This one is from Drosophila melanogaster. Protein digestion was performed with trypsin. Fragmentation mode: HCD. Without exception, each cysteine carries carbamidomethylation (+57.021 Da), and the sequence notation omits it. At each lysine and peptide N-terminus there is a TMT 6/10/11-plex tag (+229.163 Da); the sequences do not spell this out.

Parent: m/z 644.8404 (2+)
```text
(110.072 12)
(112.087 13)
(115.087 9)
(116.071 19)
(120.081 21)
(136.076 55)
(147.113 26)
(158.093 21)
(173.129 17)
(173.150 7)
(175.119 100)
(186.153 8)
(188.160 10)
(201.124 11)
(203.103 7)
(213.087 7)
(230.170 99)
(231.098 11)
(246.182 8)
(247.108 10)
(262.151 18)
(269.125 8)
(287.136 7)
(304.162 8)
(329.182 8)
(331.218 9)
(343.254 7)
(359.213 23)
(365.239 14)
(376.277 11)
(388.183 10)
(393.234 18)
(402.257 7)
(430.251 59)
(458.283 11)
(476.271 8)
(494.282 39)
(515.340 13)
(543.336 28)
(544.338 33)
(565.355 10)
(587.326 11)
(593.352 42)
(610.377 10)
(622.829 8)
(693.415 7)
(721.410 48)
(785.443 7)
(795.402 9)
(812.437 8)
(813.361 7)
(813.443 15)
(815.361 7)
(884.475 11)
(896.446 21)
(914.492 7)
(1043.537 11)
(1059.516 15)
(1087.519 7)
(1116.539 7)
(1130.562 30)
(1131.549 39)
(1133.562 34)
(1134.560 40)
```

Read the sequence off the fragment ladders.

Precursor: m/z 644.8404; charge: 2+; neutral mass: 1287.666 Da.

From the C-terminus, the y series, with water plus one proton (19.018) as its origin:
y1 175.119: +156.101 = R
y2 304.162: +129.043 = E
y(n) 795.402: +491.240 = a gap that this step does not resolve
y(n) 896.446: +101.044 = T
What remains between the final y ion and the whole peptide (MH+)? 392.23 = Y with the terminal +229.16

b series, read from the N-terminus, starting from a proton (1.007):
b1 393.234: +392.227 = Y with the terminal +229.16
b2 494.282: +101.048 = T
b3 593.352: +99.070 = V
b4 721.410: +128.058 = Q
b5 884.475: +163.065 = Y
Spacing between the final b ion and MH+ minus water: 386.19 = a gap that this step does not resolve

Given the precursor mass, the b ion at 884.475 and the y ion at 304.162 break bonds that are 101.04 apart: T

The peptide matched here is YTVQYTER; its mass is calculated as 1287.666 Da.

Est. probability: 0.99
Fragment matches:
mz,ion
175.119,y1+
304.162,y2+
795.402,y6+
896.446,y7+
393.234,b1+
494.282,b2+
593.352,b3+
721.410,b4+
884.475,b5+
158.093,y1-NH3+
287.136,y2-NH3+
388.183,y3-NH3+
476.271,b2-H2O+
365.239,a1+
565.355,a3+
693.415,a4+
329.182,int. TVQ
112.087,Imm-R-NH3
136.076,Imm-Y
230.170,whole tag